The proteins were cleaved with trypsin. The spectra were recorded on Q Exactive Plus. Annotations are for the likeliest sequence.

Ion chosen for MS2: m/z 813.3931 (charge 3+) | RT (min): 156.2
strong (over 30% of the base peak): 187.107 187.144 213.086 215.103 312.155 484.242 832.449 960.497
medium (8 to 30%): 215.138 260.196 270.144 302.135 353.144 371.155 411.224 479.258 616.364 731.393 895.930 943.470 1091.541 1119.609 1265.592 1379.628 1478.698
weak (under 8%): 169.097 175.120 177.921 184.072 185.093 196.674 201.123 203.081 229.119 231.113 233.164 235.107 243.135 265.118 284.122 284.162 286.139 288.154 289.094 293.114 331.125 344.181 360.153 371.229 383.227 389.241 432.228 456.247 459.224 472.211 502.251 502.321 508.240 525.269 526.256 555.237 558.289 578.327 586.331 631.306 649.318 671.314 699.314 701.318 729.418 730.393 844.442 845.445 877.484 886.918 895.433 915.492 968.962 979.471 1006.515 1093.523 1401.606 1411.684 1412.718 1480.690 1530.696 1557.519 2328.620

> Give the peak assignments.
260.196: y2 +LK, 389.241: y3 +E, 502.321: y4 +L, 616.364: y5 +N, 731.393: y6 +D, 832.449: y7 +T, 960.497: y8 +Q, 1091.541: y9 +M, 1265.592: y10 +C(+71.04), 1379.628: y11 +N, 1478.698: y12 +V, 895.433: y15²⁺ +PDV, 968.962: y16²⁺ +F, 215.103: b2 +DV, 302.135: b3 +S, 502.251: b5 +SL, 649.318: b6 +F, 371.229: y3-H2O, 943.470: y8-NH3, 886.918: y15-NH3²⁺, 284.122: b3-H2O, 371.155: b4-H2O, 484.242: b5-H2O, 631.306: b6-H2O, 187.107: a2, 185.093: int PD-CO, 201.123: int SL, 213.086: int PD, 215.138: int LE-CO, 243.135: int LE, 270.144: int SSL-H2O, 288.154: int SSL, 289.094: int NC(+71.04), 312.155: int PDV, 331.125: int TDN, 360.153: int FPD, 411.224: int PDVV, 459.224: int FPDV, 525.269: int PDVVN, 699.314: int PDVVNC(+71.04)

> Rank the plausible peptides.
{"DVSSLFPDVVNC(+71.04)MQTDNLELK": "very likely"}

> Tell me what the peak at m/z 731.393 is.
The m/z 731.393 peak is y6, meaning the last 6 residues (DNLELK), charge 1+.

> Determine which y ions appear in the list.
y2, y3, y4, y5, y6, y7, y8, y9, y10, y11, y12, y15 and y16.

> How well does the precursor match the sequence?
Theoretical m/z = 813.3908, thus error = +2.9 ppm.